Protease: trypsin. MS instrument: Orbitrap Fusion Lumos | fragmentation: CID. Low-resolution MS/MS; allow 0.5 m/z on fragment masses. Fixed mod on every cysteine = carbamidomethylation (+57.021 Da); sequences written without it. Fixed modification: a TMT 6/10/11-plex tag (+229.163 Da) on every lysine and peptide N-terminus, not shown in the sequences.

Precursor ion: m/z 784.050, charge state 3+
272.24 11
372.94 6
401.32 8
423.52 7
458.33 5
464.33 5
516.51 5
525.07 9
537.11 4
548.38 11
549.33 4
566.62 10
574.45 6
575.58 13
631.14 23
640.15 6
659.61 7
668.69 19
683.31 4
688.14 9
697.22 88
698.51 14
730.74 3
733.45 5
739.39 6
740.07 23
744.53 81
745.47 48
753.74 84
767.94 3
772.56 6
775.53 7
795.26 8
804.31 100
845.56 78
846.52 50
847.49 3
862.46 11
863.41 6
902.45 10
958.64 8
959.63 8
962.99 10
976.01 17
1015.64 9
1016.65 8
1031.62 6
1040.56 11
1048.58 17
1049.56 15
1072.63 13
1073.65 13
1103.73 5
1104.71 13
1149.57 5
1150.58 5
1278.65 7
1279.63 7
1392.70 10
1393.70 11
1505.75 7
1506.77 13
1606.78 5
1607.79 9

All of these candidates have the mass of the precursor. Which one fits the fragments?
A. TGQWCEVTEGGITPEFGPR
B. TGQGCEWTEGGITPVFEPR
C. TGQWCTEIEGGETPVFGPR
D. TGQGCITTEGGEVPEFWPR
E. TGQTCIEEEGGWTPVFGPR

Answer: B
Matching the b and y ions to the spectrum gives 6 for A, 20 for B, 9 for C, 6 for D and 8 for E.

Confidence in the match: 99%
Peak annotations: y2 (272.24); y6^2 (372.94); y3 (401.32); y7^2 (423.52); b3 (516.51); b7^2 (525.07); y10^2 (537.11); y4 (548.38); y4 iso1 (549.33); b8^2 (575.58); b9-H2O^2 (631.14); b9^2 (640.15); b10-H2O^2 (659.61); b10^2 (668.69); b11-H2O^2 (688.14); b11^2 (697.22); b5 (733.45); y6 (744.53); y6 iso1 (745.47); b12^2 (753.74); b13^2 (804.31); y7 (845.56); y7 iso1 (846.52); b6 (862.46); b6 iso1 (863.41); y8 (958.64); y9 (1015.64); b7 (1048.58); y10 (1072.63); b8 (1149.57); b9 (1278.65); b9 iso1 (1279.63); b11 (1392.70); b12 (1505.75); b13 (1606.78)